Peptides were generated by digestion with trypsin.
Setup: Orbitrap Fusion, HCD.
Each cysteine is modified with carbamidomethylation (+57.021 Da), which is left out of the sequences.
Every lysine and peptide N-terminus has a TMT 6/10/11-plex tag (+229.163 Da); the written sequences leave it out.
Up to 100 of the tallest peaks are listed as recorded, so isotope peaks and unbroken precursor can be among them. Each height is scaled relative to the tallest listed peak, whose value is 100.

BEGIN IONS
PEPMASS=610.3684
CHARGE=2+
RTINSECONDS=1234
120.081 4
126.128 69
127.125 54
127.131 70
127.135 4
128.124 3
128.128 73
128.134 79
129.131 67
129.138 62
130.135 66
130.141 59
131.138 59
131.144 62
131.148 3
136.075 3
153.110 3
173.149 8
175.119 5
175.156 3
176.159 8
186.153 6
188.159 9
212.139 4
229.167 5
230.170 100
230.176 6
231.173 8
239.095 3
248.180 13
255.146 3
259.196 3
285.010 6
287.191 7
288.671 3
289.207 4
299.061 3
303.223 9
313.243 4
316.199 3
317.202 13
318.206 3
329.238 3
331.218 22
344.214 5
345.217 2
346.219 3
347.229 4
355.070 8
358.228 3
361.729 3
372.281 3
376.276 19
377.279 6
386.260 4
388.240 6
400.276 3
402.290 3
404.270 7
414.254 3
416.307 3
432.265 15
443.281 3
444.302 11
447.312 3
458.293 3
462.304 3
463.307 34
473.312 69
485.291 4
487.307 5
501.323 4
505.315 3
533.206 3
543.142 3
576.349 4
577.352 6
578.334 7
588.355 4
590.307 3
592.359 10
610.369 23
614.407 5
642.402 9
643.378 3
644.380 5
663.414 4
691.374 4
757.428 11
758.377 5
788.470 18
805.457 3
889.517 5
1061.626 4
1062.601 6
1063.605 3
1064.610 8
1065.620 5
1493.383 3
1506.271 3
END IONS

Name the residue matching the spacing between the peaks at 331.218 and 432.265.
Gap 101.047: threonine (T), residue mass 101.048.

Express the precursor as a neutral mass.
1218.722 Da. Working: subtract the proton mass 1.00728 from the m/z, then multiply by 2.

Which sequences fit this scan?
TTPLDSK - confident

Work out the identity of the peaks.
whole tag = 230.170 | reporter = 128.134 | reporter = 128.128 | reporter = 127.131 | reporter = 126.128 | reporter = 129.131 | reporter = 130.135 | reporter = 129.138 | reporter = 131.144 | reporter = 130.141 | reporter = 131.138 | reporter = 127.125 | y2 = 463.307 | precursor^2 = 610.369 | b1 = 331.218 | y1 = 376.276 | y5 = 788.470 | b2 = 432.265 | b5 = 757.428 | a1 = 303.223 | b4 = 642.402 | whole tag 13C = 231.173 | a2 = 404.270 | y3 = 578.334 | y1 13C = 377.279 | a4 = 614.407 | y6 = 889.517 | reporter = 127.135 | a3 = 501.323 | reporter = 128.124 | reporter = 131.148 | b2-18 = 414.254